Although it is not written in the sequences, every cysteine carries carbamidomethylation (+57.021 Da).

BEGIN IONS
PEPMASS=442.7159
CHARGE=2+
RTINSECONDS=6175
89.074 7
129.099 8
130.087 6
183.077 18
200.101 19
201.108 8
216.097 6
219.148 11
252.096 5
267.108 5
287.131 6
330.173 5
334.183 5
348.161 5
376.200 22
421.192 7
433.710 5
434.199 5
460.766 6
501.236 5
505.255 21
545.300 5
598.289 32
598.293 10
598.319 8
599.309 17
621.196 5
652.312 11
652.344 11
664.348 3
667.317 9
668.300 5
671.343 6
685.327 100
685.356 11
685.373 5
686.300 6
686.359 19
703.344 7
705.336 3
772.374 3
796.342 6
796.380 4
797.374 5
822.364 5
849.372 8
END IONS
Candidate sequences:
- AQSPYYR	0.75
Peaks accounted for: 183.077: b2-NH3 | 200.101: b2 | 287.131: b3 | 433.710: precursor-H2O^2 | 434.199: precursor-NH3^2 | 501.236: y3 | 598.293: y4 | 667.317: y5-H2O | 668.300: y5-NH3 | 685.327: y5 | 796.342: y6-NH3

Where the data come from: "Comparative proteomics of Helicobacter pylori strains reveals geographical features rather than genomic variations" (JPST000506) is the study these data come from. Sample details: organism: Helicobacter pylori. Cleaved with trypsin.